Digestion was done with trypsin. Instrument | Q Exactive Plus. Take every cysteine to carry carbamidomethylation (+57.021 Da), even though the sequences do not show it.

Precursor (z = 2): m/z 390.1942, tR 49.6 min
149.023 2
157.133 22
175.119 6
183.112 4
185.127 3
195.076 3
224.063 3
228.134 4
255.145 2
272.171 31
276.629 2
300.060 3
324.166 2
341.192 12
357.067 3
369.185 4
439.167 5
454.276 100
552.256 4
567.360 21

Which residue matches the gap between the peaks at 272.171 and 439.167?
The observed gap, 166.996, agrees with the residue mass of serine (S) with phosphorylation, 166.998.

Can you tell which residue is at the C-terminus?
It is arginine (R).

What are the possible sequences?
  GAVLS[Phospho]PR, probability 99%

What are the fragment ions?
454.276 y4-H3PO4 | 272.171 y2 | 341.192 y3-H3PO4 | 175.119 y1 | 439.167 y3 | 552.256 y4 | 228.134 b3 | 276.629 y4²⁺ | 255.145 y2-NH3

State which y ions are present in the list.
y1, y2, y3 and y4.

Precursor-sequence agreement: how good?
Expected m/z 390.1942; deviation 0.0 ppm.